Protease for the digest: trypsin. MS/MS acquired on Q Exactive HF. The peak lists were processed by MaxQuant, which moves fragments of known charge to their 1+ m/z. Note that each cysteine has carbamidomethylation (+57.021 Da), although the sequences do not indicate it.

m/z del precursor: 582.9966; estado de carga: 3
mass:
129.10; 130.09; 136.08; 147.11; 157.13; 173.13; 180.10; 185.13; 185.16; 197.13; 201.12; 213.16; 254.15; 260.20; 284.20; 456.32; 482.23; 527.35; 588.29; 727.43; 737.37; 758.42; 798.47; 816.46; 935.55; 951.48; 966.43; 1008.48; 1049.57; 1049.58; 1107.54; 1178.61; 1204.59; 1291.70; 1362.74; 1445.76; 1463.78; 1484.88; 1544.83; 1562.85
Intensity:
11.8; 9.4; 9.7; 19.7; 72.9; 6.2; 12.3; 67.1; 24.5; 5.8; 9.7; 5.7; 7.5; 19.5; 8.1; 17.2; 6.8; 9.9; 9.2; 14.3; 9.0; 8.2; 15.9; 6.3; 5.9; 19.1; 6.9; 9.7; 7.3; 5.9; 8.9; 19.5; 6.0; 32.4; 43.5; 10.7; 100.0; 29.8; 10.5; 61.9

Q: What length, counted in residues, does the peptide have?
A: Residues: 17.

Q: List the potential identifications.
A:
#1 ALVTALENHAAEAPVLK - almost certain

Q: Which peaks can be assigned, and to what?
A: 147.11: y(1) +K, 260.20: y(2) +L, 456.32: y(4) +PV, 527.35: y(5) +A, 727.43: y(7) +AE, 798.47: y(8) +A, 1049.58: y(10) +NH, 1178.61: y(11) +E, 1291.70: y(12) +L, 1362.74: y(13) +A, 1463.78: y(14) +T, 1562.85: y(15) +V, 185.13: b(2) +AL, 284.20: b(3) +V, 129.10: y(1)-H2O, 130.09: y(1)-NH3, 1544.83: y(15)-H2O, 157.13: a(2), 173.13: int VT-CO, 185.16: int LV-CO, 197.13: int PV, 201.12: int VT, 213.16: int LV